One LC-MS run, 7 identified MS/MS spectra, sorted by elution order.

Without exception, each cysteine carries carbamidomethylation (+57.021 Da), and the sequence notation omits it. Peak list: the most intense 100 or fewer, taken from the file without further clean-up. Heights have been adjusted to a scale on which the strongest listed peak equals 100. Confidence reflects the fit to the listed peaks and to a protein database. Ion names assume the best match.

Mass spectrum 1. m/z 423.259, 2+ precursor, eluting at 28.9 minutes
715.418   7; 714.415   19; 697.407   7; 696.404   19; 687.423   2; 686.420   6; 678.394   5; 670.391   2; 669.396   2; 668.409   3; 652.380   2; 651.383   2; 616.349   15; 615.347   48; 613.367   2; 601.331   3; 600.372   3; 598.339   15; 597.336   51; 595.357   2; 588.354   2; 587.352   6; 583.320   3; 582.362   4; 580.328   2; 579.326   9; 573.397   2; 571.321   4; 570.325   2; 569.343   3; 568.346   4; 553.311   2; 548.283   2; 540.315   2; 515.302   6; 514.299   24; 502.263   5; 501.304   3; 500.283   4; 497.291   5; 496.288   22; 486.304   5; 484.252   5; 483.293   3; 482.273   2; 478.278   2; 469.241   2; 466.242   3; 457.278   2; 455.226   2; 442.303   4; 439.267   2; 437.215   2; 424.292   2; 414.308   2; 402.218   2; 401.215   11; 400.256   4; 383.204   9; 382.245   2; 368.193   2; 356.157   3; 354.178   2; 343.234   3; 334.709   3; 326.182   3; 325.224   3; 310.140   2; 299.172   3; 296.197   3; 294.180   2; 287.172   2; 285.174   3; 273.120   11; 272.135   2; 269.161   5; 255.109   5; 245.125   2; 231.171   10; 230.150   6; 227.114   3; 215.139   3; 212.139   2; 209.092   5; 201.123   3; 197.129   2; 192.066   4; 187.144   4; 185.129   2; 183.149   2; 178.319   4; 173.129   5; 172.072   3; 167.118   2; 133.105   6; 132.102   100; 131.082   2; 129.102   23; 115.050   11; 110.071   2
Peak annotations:
y1: 132.102
y2: 231.171
y5: 573.397
b2: 115.050
b3: 172.072
b4: 273.120
b5: 401.215
b6: 514.299
b7: 615.347
b8: 714.415
b4-H2O: 255.109
b5-H2O: 383.204
b6-H2O: 496.288
b7-H2O: 597.336
b7-H2O(2+): 299.172
b8-H2O: 696.404
a4: 245.125
a6: 486.304
a7: 587.352
a8: 686.420
internal-TV-CO: 173.129
internal-LT-CO: 187.144
internal-LT-H2O: 197.129
internal-TV: 201.123
internal-TK-H2O: 212.139
internal-LT: 215.139
internal-TK: 230.150
internal-GTK-H2O: 269.161
internal-GTK: 287.172
internal-TKL-H2O: 325.224
internal-TKL: 343.234
internal-GTKL: 400.256
internal-KLTV: 442.303
y1 13C: 133.105
b5 13C: 402.218
b6-H2O 13C: 497.291
b6 13C: 515.302
a7 13C: 588.354
b7-H2O 13C: 598.339
b7 13C: 616.349
a8 13C: 687.423
b8-H2O 13C: 697.407
b8 13C: 715.418
Putative peptide: GGGTKLTVL
Confidence in the match: 99%
Monoisotopic mass: 844.5018 Da
Bonds covered: 7 of 8

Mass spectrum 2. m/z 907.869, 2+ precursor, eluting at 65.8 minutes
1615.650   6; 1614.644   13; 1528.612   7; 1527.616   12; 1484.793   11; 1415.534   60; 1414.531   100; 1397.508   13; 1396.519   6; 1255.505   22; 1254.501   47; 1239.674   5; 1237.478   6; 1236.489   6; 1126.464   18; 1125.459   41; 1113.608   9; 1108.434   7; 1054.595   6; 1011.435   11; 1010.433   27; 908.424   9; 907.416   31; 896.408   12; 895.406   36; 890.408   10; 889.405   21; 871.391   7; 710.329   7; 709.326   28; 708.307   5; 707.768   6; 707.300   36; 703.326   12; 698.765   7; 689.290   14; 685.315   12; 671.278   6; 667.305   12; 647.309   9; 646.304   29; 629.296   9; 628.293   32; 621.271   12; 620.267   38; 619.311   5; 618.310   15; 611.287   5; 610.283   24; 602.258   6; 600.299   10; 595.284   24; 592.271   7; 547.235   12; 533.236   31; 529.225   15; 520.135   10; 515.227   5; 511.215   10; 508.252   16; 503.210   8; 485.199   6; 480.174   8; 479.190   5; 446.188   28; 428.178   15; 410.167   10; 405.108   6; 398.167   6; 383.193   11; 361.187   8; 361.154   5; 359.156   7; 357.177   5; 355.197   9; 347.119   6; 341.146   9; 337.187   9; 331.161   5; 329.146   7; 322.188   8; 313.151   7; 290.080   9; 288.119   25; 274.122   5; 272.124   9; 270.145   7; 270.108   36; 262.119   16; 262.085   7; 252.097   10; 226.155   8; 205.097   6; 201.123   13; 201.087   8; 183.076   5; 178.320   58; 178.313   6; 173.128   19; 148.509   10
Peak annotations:
y2: 322.188
y4: 508.252
y5: 595.284
y6: 709.326
y7: 895.406
y8: 1010.433
y9: 1125.459
y10: 1254.501
y11: 1414.531
y11(2+): 707.768
y12: 1527.616
y13: 1614.644
b2: 201.087
b3: 288.119
y9-NH3: 1108.434
y10-H2O: 1236.489
y11-H2O: 1396.519
y11-NH3: 1397.508
y11-H2O(2+): 698.765
b2-H2O: 183.076
b3-H2O: 270.108
b4-H2O: 383.193
internal-SIC: 361.154
internal-CED: 405.108
internal-CEDD: 520.135
y6 13C: 710.329
y7 13C: 896.408
y8 13C: 1011.435
y9 13C: 1126.464
y10 13C: 1255.505
y11 13C: 1415.534
y12 13C: 1528.612
y13 13C: 1615.650
Putative peptide: EASICEDDWNSGERF
Confidence in the match: 99%
Monoisotopic mass: 1813.7213 Da
Bonds covered: 11 of 14

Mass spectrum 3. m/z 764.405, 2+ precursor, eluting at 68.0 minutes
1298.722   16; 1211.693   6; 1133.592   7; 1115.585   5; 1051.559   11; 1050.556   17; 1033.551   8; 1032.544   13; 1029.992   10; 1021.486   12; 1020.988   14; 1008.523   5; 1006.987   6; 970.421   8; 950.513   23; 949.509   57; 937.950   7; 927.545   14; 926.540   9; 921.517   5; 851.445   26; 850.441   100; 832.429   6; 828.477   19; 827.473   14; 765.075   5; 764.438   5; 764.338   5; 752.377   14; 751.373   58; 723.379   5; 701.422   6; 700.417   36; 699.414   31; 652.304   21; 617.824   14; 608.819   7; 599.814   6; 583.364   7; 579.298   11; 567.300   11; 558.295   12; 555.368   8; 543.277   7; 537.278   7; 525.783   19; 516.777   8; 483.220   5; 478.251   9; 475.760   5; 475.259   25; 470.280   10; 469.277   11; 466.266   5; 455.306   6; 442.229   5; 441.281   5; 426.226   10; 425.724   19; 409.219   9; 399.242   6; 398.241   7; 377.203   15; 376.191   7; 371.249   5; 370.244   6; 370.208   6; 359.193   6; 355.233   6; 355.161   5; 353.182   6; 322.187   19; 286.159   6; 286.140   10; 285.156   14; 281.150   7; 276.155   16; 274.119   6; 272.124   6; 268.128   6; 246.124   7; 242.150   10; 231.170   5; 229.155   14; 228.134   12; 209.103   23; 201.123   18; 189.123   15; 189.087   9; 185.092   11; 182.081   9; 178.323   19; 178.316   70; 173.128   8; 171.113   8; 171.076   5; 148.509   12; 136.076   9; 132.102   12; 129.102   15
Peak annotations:
y1: 132.102
y2: 189.123
y3: 276.155
y4: 377.203
y5: 478.251
y6: 579.298
b2: 209.103
b3: 322.187
b4: 409.219
b6: 537.278
b7: 652.304
b8: 751.373
b8(2+): 376.191
b9: 850.441
b9(2+): 425.724
b10: 949.509
b10(2+): 475.259
b11: 1050.556
b11(2+): 525.783
y2-H2O: 171.113
y4-H2O: 359.193
b9-H2O: 832.429
b11-H2O: 1032.544
b11-H2O(2+): 516.777
b12-H2O: 1133.592
b12-H2O(2+): 567.300
b13-H2O(2+): 617.824
a8: 723.379
a10: 921.517
internal-TS-H2O: 171.076
internal-LS-CO: 173.128
internal-TS: 189.087
internal-LS: 201.123
internal-ADV: 286.140
b9(2+) 13C: 426.226
b10(2+) 13C: 475.760
b8 13C: 752.377
b9 13C: 851.445
b10 13C: 950.513
b11-H2O 13C: 1033.551
b11 13C: 1051.559
Putative peptide: AHLSGADVVVTTTSGL
Confidence in the match: 99%
Monoisotopic mass: 1526.7940 Da
Bonds covered: 13 of 15

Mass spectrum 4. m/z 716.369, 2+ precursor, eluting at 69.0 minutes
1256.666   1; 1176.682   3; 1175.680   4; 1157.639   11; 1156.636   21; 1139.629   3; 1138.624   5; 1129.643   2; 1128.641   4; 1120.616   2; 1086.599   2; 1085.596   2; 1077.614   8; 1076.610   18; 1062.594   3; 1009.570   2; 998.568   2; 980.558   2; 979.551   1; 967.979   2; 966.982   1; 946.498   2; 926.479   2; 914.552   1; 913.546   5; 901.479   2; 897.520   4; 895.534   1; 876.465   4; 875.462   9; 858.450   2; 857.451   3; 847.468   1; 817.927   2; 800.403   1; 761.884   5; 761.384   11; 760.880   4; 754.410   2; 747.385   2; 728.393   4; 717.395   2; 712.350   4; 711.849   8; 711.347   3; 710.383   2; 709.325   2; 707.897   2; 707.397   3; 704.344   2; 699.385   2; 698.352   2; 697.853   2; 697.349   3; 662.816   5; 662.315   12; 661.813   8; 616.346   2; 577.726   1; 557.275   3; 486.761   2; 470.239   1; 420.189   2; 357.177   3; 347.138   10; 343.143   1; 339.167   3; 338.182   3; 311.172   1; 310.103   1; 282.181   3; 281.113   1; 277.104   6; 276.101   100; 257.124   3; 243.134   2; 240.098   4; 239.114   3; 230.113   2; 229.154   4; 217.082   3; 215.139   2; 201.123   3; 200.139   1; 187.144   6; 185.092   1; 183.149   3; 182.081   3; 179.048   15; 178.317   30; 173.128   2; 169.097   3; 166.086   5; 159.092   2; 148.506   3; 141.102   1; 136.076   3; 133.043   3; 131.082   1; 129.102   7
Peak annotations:
y1: 179.048
y2: 276.101
y3: 347.138
y5: 557.275
y6: 704.344
b8: 728.393
b9: 875.462
b10(2+): 486.761
b11: 1085.596
b12: 1156.636
b8-H2O: 710.383
b9-H2O: 857.451
b12-H2O: 1138.624
a2: 131.082
a9: 847.468
a12: 1128.641
internal-AP-CO: 141.102
internal-AP: 169.097
internal-PS: 185.092
internal-PLA: 282.181
immonium C(cam): 133.043
y2 13C: 277.104
b9-H2O 13C: 858.450
b9 13C: 876.465
b11 13C: 1086.599
a12 13C: 1129.643
b12-H2O 13C: 1139.629
b12 13C: 1157.639
Putative peptide: ASTKGPSVFPLAPC
Confidence in the match: 90%
Monoisotopic mass: 1430.7228 Da
Bonds covered: 6 of 13

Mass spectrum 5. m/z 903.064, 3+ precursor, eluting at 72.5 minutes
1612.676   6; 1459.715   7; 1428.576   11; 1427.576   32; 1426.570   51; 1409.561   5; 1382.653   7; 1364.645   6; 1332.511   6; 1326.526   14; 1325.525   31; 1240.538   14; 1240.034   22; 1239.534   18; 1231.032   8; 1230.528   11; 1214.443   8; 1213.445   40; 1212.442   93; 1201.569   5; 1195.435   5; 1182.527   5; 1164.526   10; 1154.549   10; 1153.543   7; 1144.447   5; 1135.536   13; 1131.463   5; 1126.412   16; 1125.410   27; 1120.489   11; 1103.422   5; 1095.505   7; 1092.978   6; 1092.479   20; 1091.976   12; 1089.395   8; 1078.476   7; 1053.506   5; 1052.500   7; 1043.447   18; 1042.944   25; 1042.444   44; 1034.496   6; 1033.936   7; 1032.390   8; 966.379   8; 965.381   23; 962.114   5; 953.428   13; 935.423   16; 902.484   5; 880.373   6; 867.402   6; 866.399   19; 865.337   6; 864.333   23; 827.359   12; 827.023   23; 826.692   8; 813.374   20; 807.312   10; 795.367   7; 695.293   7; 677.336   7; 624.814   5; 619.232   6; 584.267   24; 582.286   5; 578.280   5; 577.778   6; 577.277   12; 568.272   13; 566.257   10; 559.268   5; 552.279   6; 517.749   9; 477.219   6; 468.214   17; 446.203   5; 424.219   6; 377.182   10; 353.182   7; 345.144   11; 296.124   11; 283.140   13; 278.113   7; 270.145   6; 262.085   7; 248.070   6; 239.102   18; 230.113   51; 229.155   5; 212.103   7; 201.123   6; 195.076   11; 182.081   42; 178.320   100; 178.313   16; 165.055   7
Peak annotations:
y1: 182.081
y2: 239.102
y3: 296.124
y6: 619.232
y8: 807.312
y9: 864.333
y10: 965.381
y11: 1125.410
y12: 1212.442
y13: 1325.525
y14: 1426.570
y16: 1612.676
y26(3+): 826.692
b2: 230.113
b4: 424.219
b6: 582.286
b9: 813.374
b12: 1095.505
b13: 1182.527
b15: 1382.653
y3-H2O: 278.113
y4-H2O: 377.182
b2-H2O: 212.103
b9-H2O: 795.367
b12-NH3: 1078.476
b13-H2O: 1164.526
b15-H2O: 1364.645
a13: 1154.549
internal-VT: 201.123
internal-SC: 248.070
internal-CT: 262.085
internal-PGQ: 283.140
internal-PPSA: 353.182
y26(3+) 13C: 827.023
y26(3+) 13C2: 827.359
y9 13C: 865.337
y10 13C: 966.379
y11 13C: 1126.412
y12 13C: 1213.445
y12 13C2: 1214.443
y13 13C: 1326.526
y14 13C: 1427.576
y14 13C2: 1428.576
Putative peptide: TQPPSASGSPGQSVTISCTGTSSDVGGY plus a sodium ion in place of a proton (+21.982 Da), site not determined
Confidence in the match: 90%

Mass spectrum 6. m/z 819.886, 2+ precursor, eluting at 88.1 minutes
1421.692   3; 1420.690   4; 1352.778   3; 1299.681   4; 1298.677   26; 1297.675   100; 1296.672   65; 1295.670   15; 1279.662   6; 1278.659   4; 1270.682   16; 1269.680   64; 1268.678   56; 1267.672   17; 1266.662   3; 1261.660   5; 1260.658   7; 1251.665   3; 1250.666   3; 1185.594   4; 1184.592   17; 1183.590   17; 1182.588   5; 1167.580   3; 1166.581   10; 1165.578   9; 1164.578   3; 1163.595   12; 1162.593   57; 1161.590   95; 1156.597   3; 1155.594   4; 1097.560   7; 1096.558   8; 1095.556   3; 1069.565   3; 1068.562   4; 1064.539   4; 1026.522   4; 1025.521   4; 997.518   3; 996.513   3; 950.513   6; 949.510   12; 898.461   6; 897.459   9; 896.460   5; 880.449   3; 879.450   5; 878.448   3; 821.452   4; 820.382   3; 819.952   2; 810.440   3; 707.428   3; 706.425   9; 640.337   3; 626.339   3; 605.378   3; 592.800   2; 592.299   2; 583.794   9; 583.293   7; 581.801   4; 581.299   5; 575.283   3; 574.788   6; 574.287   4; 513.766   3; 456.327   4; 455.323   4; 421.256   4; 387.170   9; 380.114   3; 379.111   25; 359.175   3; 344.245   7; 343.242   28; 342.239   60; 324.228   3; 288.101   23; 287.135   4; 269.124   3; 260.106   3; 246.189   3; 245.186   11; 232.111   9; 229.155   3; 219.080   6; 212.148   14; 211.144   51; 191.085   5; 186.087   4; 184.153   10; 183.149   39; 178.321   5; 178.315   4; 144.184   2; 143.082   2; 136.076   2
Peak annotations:
y3: 421.256
y5: 605.378
y6: 706.425
y8: 949.510
y9: 1064.539
y10: 1161.590
y10(2+): 581.299
y11: 1260.658
y12: 1420.690
b2: 219.080
b3: 379.111
a2: 191.085
b3 13C: 380.114
y10(2+) 13C: 581.801
y6 13C: 707.428
y8 13C: 950.513
y10 13C: 1162.593
y10 13C2: 1163.595
y11 13C: 1261.660
y12 13C: 1421.692
Putative peptide: SMCVPDQDTAIRVF
Confidence in the match: 99%
Monoisotopic mass: 1637.7542 Da
Bonds covered: 8 of 13

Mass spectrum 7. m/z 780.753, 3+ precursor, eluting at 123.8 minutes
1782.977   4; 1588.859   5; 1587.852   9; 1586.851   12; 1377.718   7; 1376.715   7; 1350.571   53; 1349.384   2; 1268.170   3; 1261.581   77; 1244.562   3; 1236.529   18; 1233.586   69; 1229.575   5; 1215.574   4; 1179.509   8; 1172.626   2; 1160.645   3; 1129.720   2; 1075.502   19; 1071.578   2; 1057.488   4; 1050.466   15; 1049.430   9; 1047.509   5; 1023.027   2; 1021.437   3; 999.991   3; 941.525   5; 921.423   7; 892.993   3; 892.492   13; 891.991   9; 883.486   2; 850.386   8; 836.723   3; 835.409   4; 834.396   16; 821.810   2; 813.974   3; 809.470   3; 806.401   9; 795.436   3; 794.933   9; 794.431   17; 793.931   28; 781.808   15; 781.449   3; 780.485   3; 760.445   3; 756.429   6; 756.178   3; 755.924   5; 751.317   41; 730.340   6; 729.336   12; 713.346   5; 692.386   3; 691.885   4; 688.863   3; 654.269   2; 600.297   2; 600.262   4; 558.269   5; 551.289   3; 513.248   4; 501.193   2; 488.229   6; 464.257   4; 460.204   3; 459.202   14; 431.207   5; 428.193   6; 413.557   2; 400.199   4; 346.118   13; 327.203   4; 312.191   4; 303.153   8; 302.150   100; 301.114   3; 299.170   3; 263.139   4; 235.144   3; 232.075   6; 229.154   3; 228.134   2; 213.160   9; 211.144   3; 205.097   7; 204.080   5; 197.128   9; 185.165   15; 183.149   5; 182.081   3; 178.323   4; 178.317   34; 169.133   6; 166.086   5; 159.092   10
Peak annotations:
y1: 205.097
y6: 760.445
y10: 1160.645
y12: 1376.715
y12(2+): 688.863
y14: 1586.851
y14(2+): 793.931
y16: 1782.977
y16(2+): 891.991
y17(2+): 941.525
b2: 232.075
b3: 346.118
b4: 459.202
b5: 558.269
y16-NH3(2+): 883.486
a2: 204.080
a4: 431.207
immonium W: 159.092
b4 13C: 460.204
y14(2+) 13C: 794.431
y14(2+) 13C2: 794.933
y14(2+) 13C3: 795.436
y16(2+) 13C: 892.492
y16(2+) 13C2: 892.993
y12 13C: 1377.718
y14 13C: 1587.852
y14 13C2: 1588.859
Putative peptide: CANLVPVPITN[+0.9840]ATLDRITGKW
Confidence in the match: 85%
Monoisotopic mass: 2339.2308 Da
Bonds covered: 9 of 20

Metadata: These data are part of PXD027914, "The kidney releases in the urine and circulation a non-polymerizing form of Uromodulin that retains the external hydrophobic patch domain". The sample originates from Homo sapiens. Sample details: method: Orbitrap Fusion Lumos, chymotrypsin digest, EThcD. The peptides come from proteins digested with chymotrypsin. The fragmentation method was HCD.